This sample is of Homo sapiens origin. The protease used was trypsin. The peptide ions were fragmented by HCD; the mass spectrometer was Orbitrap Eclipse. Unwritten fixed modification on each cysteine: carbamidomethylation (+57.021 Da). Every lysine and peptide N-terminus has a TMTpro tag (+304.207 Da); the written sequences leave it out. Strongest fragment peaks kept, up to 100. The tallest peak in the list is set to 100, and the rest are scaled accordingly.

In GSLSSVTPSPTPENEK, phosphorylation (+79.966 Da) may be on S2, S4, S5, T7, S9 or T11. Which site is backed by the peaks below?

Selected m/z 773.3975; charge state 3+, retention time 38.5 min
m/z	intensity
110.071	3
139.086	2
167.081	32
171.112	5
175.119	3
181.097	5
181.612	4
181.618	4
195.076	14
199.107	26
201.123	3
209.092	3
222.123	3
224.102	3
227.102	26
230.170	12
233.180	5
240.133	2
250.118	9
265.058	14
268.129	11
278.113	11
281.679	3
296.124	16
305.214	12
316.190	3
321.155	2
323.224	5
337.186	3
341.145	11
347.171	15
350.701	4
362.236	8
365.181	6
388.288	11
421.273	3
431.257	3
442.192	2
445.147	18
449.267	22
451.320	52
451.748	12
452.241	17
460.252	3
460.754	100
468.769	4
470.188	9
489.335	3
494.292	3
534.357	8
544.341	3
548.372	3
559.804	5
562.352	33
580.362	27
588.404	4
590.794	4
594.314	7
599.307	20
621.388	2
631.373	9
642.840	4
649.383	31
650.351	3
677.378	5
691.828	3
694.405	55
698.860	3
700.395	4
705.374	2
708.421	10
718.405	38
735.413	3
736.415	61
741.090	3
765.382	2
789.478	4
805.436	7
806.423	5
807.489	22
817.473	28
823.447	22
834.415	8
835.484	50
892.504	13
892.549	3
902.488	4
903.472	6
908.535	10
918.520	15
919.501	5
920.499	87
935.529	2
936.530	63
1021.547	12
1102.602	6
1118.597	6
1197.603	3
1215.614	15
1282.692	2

It is S9, and not T7, that fits y9++ at 691.828 and b7 at 936.530. With the modification on S9 there is a fit to y7++ at 559.804, y6 at 1021.547 and y7 at 1118.597; with it on T11 there is not. Ion(s) b5 at 736.415, b6 at 835.484 and b7 at 936.530: match for S9, no match for S5. Localized to S9: GSLSSVTPS(ph)PTPENEK.

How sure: firm
Peak labels:
* 171.112 = int. TP-CO
* 181.097 = int. TP-H2O
* 199.107 = int. TP
* 201.123 = int. SL
* 209.092 = int. PE-H2O
* 227.102 = int. PE
* 265.058 = int. PS(ph)
* 281.679 = y2-H2O++
* 305.214 = whole tag
* 341.145 = int. PEN
* 362.236 = b1
* 421.273 = a2
* 431.257 = b2-H2O
* 442.192 = int. TPEN
* 449.267 = b2
* 451.320 = y1
* 451.748 = y5-H2O++
* 452.241 = y5-NH3++
* 460.754 = y5++
* 470.188 = int. PENE
* 534.357 = a3
* 544.341 = b3-H2O
* 559.804 = y7++
* 562.352 = b3
* 580.362 = y2
* 594.314 = y8-H3PO4++
* 621.388 = a4
* 631.373 = b4-H2O
* 642.840 = y9-H3PO4++
* 649.383 = b4
* 677.378 = y3-NH3
* 691.828 = y9++
* 694.405 = y3
* 708.421 = a5
* 718.405 = b5-H2O
* 736.415 = b5
* 805.436 = y4-H2O
* 806.423 = y4-NH3
* 807.489 = a6
* 817.473 = b6-H2O
* 823.447 = y4
* 835.484 = b6
* 902.488 = y5-H2O
* 903.472 = y5-NH3
* 908.535 = a7
* 918.520 = b7-H2O
* 920.499 = y5
* 936.530 = b7
* 1021.547 = y6
* 1102.602 = b9-H3PO4
* 1118.597 = y7